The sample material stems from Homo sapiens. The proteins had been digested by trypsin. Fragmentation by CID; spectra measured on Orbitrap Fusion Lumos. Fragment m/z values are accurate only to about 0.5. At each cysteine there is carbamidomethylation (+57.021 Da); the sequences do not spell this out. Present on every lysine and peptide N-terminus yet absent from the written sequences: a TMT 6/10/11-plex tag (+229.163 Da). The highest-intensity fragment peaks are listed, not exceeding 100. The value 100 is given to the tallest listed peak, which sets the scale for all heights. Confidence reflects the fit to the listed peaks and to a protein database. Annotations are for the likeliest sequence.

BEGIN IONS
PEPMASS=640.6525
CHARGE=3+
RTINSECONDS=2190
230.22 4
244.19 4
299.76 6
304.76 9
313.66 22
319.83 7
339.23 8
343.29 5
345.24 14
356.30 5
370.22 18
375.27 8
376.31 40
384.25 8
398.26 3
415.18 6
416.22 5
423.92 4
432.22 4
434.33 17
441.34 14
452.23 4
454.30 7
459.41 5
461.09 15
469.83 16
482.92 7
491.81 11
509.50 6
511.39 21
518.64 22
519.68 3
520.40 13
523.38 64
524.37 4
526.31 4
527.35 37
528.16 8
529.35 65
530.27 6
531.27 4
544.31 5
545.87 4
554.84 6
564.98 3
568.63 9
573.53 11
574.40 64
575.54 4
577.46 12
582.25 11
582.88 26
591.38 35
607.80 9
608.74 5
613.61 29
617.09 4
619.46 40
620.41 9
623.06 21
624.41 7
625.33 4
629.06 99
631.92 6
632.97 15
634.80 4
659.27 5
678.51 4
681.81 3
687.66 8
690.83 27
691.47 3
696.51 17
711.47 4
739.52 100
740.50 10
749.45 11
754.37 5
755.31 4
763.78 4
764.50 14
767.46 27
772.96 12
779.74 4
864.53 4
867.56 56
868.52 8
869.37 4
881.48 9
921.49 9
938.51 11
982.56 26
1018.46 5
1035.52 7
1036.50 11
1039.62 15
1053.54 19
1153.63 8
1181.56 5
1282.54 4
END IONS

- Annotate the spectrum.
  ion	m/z
y_1	376.31
y_2	523.38
y_3^2	319.83
y_4	767.46
y_4^2	384.25
y_5	881.48
y_5^2	441.34
y_6	938.51
y_6^2	469.83
y_7	1053.54
y_7^2	527.35
y_8	1181.56
y_8^2	591.38
y_10^2	696.51
b_1	345.24
b_3	529.35
b_5	739.52
b_6	867.56
b_6^2	434.33
b_7	982.56
b_7^2	491.81
b_8	1039.62
b_8^2	520.40
b_9	1153.63
b_9^2	577.46
b_12^2	772.96
y_4-H2O	749.45
y_6-NH3	921.49
y_7-H2O	1035.52
y_7-NH3	1036.50
b_10-H2O^2	632.97
a_5	711.47
b_8-H2O^2 or b_3-H2O	511.39
y_2 M+1	524.37
b_3 M+1	530.27
b_5 M+1	740.50
b_6 M+1	868.52

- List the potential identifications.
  {"DPSPIQDGNEDM(ox)K": 0.99}